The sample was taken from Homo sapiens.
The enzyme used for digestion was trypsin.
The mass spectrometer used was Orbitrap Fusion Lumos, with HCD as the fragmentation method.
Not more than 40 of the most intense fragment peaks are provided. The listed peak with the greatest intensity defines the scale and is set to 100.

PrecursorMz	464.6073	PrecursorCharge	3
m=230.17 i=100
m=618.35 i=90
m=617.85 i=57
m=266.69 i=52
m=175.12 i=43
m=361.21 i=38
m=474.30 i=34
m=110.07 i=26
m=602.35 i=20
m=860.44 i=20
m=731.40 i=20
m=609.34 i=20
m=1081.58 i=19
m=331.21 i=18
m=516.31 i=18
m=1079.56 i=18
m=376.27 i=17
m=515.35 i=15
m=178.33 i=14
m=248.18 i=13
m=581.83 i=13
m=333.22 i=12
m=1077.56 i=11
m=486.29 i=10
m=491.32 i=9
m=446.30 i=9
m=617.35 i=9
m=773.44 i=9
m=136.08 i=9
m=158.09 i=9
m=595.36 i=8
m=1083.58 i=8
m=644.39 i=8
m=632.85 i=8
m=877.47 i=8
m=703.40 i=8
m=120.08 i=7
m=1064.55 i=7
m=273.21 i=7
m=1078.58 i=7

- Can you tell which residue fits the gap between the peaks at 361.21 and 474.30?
  gap=113.09; residue=leucine or isoleucine (L/I); residue mass=113.08

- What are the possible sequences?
  (tmt)-MLQEEK(tmt)R 0.99

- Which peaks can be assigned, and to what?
  158.09 y(1)-NH3, 175.12 y(1), 230.17 tag ion, 266.69 y(2)²⁺, 331.21 y(3)²⁺, 333.22 a(1), 361.21 b(1), 446.30 a(2), 474.30 b(2), 515.35 y(2)-NH3, 516.31 y(6)²⁺, 602.35 b(3), 644.39 y(3)-NH3, 703.40 a(4), 731.40 b(4), 773.44 y(4)-NH3, 860.44 b(5)

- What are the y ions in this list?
  y1, y2, y3 and y6.

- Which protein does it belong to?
  Mitochondrial potassium channel (CCDC51, Q96ER9), residues 157 to 163.

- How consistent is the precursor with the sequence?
  The calculated m/z is 464.6075, so the error is -0.5 ppm.